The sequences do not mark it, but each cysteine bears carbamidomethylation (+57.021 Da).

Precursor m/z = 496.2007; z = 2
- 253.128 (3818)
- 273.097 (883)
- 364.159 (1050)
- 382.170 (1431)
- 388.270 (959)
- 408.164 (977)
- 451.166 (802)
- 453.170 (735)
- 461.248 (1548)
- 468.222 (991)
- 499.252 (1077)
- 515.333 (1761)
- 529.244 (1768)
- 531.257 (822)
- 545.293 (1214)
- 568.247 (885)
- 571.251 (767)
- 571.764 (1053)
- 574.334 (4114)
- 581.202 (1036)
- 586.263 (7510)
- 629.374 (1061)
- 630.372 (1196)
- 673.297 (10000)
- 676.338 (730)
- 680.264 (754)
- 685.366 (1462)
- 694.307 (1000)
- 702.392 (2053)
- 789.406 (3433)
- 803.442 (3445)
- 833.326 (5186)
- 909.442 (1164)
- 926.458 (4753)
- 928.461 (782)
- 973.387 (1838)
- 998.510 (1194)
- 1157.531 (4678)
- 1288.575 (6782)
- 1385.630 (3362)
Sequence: GTCSGFEPH - almost certain, 99%
Precursor error: +0.3 ppm | Bonds covered: 6 of 8 | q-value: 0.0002 | Species: Homo sapiens | Peptide ends: one end was not made by the enzyme | Residues the ladder does not order: G1-T2, P8-H9
Peaks accounted for: 253.13 y(2), 382.17 y(3), 529.24 y(4), 586.26 y(5), 673.30 y(6), 833.33 y(7), 364.16 y(3)-H2O, 568.25 y(5)-H2O, 408.16 y(7)-H2O^2

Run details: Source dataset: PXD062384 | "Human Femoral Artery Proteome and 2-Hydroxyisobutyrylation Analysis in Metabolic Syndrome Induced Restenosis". The sample was taken from Homo sapiens. The study examines how metabolic syndrome relates to restenosis after stenting in peripheral arterial disease, profiling the proteome and lysine 2-hydroxyisobutyrylation (Khib) in human femoral artery tissue. Whole-proteome and Khib-modified peptide analyses were performed on restenotic vessels from patients with and without metabolic syndrome. The protein sample was treated with trypsin for digestion. The experiment used timsTOF Pro as its mass spectrometer. Fragment peaks have been charge-reduced to 1+ wherever their charge could be determined.